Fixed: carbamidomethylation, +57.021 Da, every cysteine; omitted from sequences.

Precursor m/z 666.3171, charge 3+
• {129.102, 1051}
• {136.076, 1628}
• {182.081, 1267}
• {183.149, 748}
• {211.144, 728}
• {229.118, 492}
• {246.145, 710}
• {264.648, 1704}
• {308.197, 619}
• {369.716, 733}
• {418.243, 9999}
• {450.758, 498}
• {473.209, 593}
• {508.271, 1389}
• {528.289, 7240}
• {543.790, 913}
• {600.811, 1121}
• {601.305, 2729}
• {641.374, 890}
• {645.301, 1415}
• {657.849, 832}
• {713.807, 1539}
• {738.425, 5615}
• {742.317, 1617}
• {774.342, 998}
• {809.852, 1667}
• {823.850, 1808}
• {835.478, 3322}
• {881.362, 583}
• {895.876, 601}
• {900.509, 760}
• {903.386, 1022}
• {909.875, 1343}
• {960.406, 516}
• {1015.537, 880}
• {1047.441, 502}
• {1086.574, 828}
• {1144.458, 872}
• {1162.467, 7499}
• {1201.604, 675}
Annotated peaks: 183.149: internal-PL-CO, 211.144: internal-PL, 229.118: internal-LD, 264.648: y5++, 308.197: internal-PPL, 369.716: y7++, 418.243: y8++, 528.289: y5+, 641.374: y6+, 645.301: b5+, 738.425: y7+, 774.342: b6+, 835.478: y8+, 903.386: b7+, 960.406: b8+, 1047.441: b9+, 1144.458: b10-H2O+, 1162.467: b10+
Hits:
#1 MRELDEEGSDPPLPGRAQ, 99%
Chemical formula: C82H133N25O31S; Cleavages seen: 9 of 17; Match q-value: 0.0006; Taxon: Homo sapiens; Observed mass: 1995.929 Da; Termini: one end was not made by the enzyme; Residues the ladder does not order: M1-D5, P14-Q18

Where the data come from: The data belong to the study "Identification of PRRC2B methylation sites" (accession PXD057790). The sample derives from Homo sapiens. The sample: strain: HEK 293T; extract: chymotrypsin digest. The digestion used chymotrypsin. Instrument: Q Exactive (fragmentation by HCD).